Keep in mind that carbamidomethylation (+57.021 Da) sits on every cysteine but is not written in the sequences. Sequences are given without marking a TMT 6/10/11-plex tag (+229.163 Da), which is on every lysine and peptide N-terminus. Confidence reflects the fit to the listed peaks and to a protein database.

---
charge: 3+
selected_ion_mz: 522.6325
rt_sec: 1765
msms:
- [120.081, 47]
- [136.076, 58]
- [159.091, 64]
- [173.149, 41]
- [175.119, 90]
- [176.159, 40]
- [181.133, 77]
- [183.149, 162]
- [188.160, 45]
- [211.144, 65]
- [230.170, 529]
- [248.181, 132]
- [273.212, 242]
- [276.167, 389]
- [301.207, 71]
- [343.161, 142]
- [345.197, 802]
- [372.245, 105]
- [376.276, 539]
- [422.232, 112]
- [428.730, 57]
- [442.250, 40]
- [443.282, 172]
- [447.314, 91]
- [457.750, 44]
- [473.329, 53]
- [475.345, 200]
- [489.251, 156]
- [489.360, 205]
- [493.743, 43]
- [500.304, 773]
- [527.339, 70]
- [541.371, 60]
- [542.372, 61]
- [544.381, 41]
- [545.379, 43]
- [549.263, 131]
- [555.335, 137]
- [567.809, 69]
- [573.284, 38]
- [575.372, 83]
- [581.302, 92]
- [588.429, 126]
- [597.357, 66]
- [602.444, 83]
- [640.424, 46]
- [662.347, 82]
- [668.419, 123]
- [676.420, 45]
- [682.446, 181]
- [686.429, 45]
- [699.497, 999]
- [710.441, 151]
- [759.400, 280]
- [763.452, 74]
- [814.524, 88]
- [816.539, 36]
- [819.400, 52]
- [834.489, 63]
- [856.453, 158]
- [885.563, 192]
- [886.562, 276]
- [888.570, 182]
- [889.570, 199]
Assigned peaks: y1 175.119; y2 276.167; y5 549.263; y6 662.347; y7 759.400; y8 856.453; y8++ 428.730; b1 301.207; b2 372.245; b3 443.282; b4 500.304; b5 597.357; b6 710.441; a1 273.212; a6 682.446; cleaved tag 230.170
ID: AAAGPLPPISADTR (high, 99%)
PTMs: only the fixed ones | Formula: C66[13C]4H117N18[15N]O21 | Monoisotopic mass: 1564.8776 Da | Explained intensity: 35% | Cleavages seen: 11 of 13 | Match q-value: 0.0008 | Species: Rattus norvegicus | Order taken from the database: S10-D12

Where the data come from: The sample comes from Rattus norvegicus. Sample details: material: whole brain. Proteolytic enzyme: trypsin. The instrument in this experiment was Orbitrap Fusion; ions were fragmented by HCD.